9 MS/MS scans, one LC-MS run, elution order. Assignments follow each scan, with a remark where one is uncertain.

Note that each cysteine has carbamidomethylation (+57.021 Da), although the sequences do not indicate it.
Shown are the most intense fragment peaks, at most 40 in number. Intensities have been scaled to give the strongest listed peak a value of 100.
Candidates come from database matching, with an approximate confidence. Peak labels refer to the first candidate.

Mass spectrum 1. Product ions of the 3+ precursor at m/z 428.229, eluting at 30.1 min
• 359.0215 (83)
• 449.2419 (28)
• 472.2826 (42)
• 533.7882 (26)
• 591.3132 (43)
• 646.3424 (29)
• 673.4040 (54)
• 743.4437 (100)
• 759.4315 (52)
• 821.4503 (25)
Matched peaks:
mz,ion
759.4315,y7
591.3132,y11(2+)
646.3424,y6
533.7882,y10(2+)
Matches:
#1 TDGLHIADEAIK (90%)
Formula: C55H91N15O20; Explained intensity: 31%; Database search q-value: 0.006; Residues the ladder does not order: G3-H5, A7-K12

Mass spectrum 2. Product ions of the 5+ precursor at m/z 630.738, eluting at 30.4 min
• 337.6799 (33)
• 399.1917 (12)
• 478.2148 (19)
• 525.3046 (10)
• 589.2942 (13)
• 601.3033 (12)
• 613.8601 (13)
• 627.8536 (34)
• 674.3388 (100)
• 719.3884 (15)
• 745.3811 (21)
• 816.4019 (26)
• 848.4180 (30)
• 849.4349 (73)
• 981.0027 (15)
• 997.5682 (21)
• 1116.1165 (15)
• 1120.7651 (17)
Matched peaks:
mz,ion
674.3388,y6
849.4349,y16(2+)
627.8536,b11(2+)
816.4019,y8
745.3811,y7
478.2148,y4
399.1917,int. PVSD
525.3046,int. PVAEK
Matches:
#1 EKPITDKEVTIPTPVAEKEEVAAPVSDEK (60%)

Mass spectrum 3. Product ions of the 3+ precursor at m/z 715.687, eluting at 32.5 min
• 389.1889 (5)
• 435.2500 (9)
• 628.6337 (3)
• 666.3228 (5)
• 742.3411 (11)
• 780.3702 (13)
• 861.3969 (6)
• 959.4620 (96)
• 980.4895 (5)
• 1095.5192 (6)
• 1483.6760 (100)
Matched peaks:
mz,ion
1483.6760,y12
959.4620,y16(2+)
780.3702,y6
742.3411,y12(2+)
861.3969,y14(2+)
1095.5192,y9
980.4895,y8
666.3228,y5
Matches:
#1 NLPVTHPQYDSLNNTFER (90%)
Formula: C94H141N27O31; Explained intensity: 93%; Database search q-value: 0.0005; Residues the ladder does not order: N1-L2, P3-V4, T5-H6, P7-Y9, S11-L12, N14-R18

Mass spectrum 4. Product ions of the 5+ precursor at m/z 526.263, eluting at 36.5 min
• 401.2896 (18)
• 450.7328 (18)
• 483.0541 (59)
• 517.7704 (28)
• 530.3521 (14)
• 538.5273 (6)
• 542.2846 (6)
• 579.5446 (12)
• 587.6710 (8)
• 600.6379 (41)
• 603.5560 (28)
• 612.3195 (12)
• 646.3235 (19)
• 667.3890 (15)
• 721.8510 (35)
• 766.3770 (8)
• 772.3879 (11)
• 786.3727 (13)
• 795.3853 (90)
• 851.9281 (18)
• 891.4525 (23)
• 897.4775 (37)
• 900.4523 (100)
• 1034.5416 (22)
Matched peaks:
mz,ion
900.4523,y14(2+)
795.3853,y12(2+)
600.6379,y14(3+)
897.4775,y7
721.8510,y11(2+)
517.7704,y8(2+)
891.4525,y14-H2O(2+)
1034.5416,y8
646.3235,y15(3+)
401.2896,y3
851.9281,y13(2+)
667.3890,y5
786.3727,y12-H2O(2+)
612.3195,int. PYLTH
Matches:
#1 ESPYLTHPIFNMYHTEHELLR (90%)
Formula: C120H175N31O34S; Explained intensity: 74%; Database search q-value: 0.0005; Residues the ladder does not order: E1-T6, N11-Y13, T15-E16, H17-E18, L19-R21

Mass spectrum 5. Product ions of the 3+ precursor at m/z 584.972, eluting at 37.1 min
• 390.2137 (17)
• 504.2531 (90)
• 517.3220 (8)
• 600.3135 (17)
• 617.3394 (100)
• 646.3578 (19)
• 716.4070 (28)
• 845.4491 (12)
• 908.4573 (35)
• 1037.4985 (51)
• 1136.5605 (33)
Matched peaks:
mz,ion
617.3394,y5
504.2531,y4
1037.4985,b8
908.4573,b7
1136.5605,b9
716.4070,y6
646.3578,b5
600.3135,y5-NH3
390.2137,y3
845.4491,y7
517.3220,b4
Matches:
#1 KQLFEFDEVLNSQR (99%)
Formula: C78H121N21O25; Explained intensity: 100%; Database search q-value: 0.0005; Residues the ladder does not order: K1-F4, F6-D7, S12-R14

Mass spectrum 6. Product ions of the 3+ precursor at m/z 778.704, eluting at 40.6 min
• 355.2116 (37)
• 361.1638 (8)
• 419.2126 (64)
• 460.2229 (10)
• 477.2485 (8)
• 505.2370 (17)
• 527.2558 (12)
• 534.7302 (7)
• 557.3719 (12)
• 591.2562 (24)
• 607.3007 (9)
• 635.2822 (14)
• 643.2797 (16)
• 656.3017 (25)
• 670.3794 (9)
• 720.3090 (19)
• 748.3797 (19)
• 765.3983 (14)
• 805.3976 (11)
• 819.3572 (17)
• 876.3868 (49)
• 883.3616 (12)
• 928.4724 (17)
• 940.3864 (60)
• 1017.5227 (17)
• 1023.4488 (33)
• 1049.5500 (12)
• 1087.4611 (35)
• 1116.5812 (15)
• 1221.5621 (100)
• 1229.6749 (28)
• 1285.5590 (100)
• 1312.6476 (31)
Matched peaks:
mz,ion
1285.5590,y11
1221.5621,y11-CH4SO
419.2126,y3
940.3864,y8
876.3868,y8-CH4SO
355.2116,y3-CH4SO
1087.4611,y9
656.3017,y6-CH4SO
591.2562,y5
720.3090,y6
748.3797,b7-NH3
505.2370,b5
643.2797,y11(2+)
635.2822,b6-NH3
765.3983,b7
1049.5500,b10
883.3616,y7
805.3976,b8-NH3
477.2485,a5
Matches:
#1 AYGNVFIGVQPTFGYEGDPM[Oxidation]R (90%)
Formula: C106H152N26O32S; Explained intensity: 74%; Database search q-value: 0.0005; Residues the ladder does not order: A1-V5, F6-I7, G8-Q10, P11-T12, G17-D18, P19-R21

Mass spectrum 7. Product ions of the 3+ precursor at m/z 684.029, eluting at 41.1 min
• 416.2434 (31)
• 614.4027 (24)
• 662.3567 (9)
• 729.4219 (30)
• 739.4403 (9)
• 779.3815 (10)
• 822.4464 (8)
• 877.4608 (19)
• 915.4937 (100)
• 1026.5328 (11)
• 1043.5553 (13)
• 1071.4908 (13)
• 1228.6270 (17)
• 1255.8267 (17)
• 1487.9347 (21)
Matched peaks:
mz,ion
915.4937,y9
729.4219,y7
614.4027,y6
1228.6270,y12
1043.5553,y10
1026.5328,y10-NH3
822.4464,b7
Matches:
#1 LYGEFLVNAQGEDVVAGIR (90%)
Formula: C92H144N24O29; Explained intensity: 61%; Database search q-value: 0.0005; Residues the ladder does not order: L1-V7, N8-A9, G11-E12, V14-R19

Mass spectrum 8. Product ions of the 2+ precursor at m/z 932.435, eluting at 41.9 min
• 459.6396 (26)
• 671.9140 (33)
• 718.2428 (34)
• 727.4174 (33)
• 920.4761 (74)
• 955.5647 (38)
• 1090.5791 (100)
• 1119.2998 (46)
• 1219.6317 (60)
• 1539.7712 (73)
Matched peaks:
mz,ion
1090.5791,y10
920.4761,y8
1219.6317,y11
Matches:
#1 VDEDWEGISSSLEEIR (60%)

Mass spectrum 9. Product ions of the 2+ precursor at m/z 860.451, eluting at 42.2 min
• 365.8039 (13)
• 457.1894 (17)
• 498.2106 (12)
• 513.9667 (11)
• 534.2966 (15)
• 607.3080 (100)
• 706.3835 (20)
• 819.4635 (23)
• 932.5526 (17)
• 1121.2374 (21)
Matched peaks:
mz,ion
607.3080,y5
819.4635,y7
706.3835,y6
457.1894,b4
932.5526,y8
Matches:
#1 TPEESLMILVPEAYK (65%)
#2 TPEEALM[Oxidation]ILVPEAYK (25%)
More than one sequence is compatible with the scan.

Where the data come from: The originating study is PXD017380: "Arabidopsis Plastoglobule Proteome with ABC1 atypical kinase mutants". Species: Arabidopsis thaliana. Thylakoids pelleted from leaf homogenate; plastoglobules released by sonication and floated on sucrose, lyophilized; SDS-PAGE, lanes cut into 7 or 9 slices, in-gel trypsin digestion; label-free nano-LC-MS/MS on Q Exactive. Sample conditions: strain: Col-0; time: 2.5 weeks growth; medium: soil, 16 hour photoperiod. Proteins were subjected to digestion with trypsin. The mass spectrometer used for acquisition was Q Exactive.